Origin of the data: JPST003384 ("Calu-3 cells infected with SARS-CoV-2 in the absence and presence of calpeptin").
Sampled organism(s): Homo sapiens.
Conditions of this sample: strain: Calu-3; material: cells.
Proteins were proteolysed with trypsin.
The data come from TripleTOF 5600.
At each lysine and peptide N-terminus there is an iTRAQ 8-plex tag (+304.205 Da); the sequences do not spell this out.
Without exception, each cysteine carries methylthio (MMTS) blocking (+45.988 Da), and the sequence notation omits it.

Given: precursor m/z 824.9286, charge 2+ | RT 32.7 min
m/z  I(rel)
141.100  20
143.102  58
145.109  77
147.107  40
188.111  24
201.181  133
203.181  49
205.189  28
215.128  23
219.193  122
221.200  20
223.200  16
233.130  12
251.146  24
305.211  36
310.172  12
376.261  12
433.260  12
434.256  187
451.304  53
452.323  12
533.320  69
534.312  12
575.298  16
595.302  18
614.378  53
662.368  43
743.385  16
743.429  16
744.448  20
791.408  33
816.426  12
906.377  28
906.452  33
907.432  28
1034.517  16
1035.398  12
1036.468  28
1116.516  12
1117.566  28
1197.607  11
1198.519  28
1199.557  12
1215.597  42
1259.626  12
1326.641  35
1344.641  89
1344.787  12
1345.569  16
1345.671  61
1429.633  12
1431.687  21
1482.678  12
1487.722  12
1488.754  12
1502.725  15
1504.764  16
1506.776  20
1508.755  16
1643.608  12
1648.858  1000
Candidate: EVEEDEYK
Est. probability: 0.99
Theoretical neutral mass: 1647.8453 Da | Precursor mass error: -1.6 ppm | Share of listed intensity explained: 20% | Cleavages seen: 7 of 7 | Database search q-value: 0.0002 | Observed mass: 1647.843 Da
Fragment matches: 305.211 tag ion, 434.256 b1, 533.320 b2, 614.378 y2, 662.368 b3, 743.429 y3, 791.408 b4, 816.426 precursor-NH3 2+, 906.452 b5, 1116.516 y6, 1197.607 y7-H2O, 1198.519 b7, 1215.597 y7